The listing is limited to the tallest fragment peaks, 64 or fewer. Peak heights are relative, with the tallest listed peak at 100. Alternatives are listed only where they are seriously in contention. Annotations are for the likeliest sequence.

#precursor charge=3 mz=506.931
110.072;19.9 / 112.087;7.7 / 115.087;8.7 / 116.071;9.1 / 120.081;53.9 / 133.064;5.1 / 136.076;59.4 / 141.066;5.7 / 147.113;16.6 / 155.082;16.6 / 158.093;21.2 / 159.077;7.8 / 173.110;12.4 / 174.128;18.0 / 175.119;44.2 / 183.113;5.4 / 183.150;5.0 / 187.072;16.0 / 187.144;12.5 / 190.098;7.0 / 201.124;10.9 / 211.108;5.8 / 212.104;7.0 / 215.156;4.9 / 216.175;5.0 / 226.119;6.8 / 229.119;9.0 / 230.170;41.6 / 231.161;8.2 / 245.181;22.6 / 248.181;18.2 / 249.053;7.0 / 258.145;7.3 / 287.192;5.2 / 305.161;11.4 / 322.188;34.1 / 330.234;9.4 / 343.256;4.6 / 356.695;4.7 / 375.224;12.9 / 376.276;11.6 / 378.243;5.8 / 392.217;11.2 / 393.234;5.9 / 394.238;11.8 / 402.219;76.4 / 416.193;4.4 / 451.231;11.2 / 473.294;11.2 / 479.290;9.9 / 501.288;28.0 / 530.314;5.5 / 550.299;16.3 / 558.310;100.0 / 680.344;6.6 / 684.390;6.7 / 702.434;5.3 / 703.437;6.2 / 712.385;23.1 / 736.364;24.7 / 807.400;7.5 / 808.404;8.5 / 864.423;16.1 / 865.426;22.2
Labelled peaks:
  175.119 y1
  322.188 y2
  451.231 y3
  226.119 y3 2+
  550.299 y4
  736.364 y6
  807.400 y7
  864.423 y8
  287.192 b1
  402.219 b2
  501.288 b3
  558.310 b4
  712.385 b6
  158.093 y1-NH3
  305.161 y2-NH3
  473.294 a3
  530.314 a4
  684.390 a6
  155.082 internal-GP
  159.077 internal-GE-CO
  187.072 internal-GE
  201.124 internal-EV-CO
  211.108 internal-EV-H2O
  212.104 internal-GPG
  229.119 internal-EV
  112.087 imm. R-NH3
  120.081 imm. F
  230.170 intact tag
Top candidate: (+229.16)-GDVGPGAGEVEFR
P(correct): 99%
Could also be: nothing close
Modified residues: a TMT 6/10/11-plex tag on the N-terminus; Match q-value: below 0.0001; Neutral mass: 1517.771 Da; Residues whose order the peaks leave open: G8-E9

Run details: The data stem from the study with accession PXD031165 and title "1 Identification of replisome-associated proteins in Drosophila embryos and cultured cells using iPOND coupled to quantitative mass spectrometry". Sample organism: Drosophila melanogaster. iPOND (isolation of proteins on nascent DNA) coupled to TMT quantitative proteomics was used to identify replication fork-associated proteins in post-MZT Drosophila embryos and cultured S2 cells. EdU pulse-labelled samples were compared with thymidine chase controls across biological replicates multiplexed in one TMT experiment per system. Protease for the digest: trypsin. Fragmentation method: HCD.